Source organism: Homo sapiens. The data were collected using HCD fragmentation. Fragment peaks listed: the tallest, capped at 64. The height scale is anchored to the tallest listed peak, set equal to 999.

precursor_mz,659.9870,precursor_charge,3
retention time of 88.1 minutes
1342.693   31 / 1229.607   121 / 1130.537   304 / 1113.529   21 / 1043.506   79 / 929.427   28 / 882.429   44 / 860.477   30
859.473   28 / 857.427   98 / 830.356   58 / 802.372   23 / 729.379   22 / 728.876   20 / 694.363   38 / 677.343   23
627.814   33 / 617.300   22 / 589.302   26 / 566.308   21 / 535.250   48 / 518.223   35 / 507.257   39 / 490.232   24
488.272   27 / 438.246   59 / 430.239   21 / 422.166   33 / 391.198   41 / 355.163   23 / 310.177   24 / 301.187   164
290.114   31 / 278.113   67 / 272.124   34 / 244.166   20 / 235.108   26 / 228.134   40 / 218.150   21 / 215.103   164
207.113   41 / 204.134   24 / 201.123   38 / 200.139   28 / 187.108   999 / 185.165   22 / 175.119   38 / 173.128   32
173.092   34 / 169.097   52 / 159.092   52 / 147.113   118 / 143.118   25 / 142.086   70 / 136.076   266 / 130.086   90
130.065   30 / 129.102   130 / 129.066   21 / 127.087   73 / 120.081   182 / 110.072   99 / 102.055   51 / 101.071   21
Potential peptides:
#1 DVGSYNLVSWYQQHPGK (confidence 99%)
Share of listed intensity explained: 71%; From protein: Immunoglobulin lambda variable 2-23 (IGLV2-23, P01705); Residues: 47-63; Residues the ladder does not order: D1-V2, S4-Y5
Explained peaks:
- imm. Q, 101.071
- imm. H, 110.072
- y1-18, 129.102
- y1-17, 130.086
- imm. Y, 136.076
- y1, 147.113
- imm. W, 159.092
- a2, 187.108
- internal NL-28, 200.139
- y2, 204.134
- b2, 215.103
- internal NL, 228.134
- b3, 272.124
- internal YN, 278.113
- y3, 301.187
- internal YNL, 391.198
- internal GSYN, 422.166
- y4, 438.246
- y5, 566.308
- y6-17, 677.343
- y6, 694.363
- y12^2+, 728.876
- y12^2+ isotope, 729.379
- y7, 857.427
- y15^2+, 882.429
- y8, 1043.506
- y9, 1130.537
- y10, 1229.607
- y11, 1342.693